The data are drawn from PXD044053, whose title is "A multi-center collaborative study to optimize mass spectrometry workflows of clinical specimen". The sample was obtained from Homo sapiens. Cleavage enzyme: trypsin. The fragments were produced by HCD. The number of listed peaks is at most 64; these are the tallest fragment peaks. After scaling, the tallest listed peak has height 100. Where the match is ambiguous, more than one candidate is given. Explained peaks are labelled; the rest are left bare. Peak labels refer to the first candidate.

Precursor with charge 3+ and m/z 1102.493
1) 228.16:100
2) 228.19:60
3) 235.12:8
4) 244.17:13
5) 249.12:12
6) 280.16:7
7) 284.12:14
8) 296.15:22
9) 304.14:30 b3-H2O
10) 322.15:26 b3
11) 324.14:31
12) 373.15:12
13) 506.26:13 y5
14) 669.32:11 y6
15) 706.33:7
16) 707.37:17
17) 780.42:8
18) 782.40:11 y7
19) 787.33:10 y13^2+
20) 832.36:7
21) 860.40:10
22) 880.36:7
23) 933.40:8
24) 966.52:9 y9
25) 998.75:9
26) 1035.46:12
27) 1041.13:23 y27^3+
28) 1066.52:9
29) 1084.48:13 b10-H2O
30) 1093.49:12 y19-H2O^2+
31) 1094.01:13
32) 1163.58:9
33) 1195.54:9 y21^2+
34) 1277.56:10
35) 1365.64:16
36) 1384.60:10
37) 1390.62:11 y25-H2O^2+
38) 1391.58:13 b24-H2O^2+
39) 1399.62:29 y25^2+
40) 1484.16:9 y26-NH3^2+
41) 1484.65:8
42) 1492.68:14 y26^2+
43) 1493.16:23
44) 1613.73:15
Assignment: SPHWGSTYSVSVVETDYDQYALLYSQGSK with a calcium ion in place of two protons (+37.947 Da); the site is not settled, probability 40%; or something else, probability 60%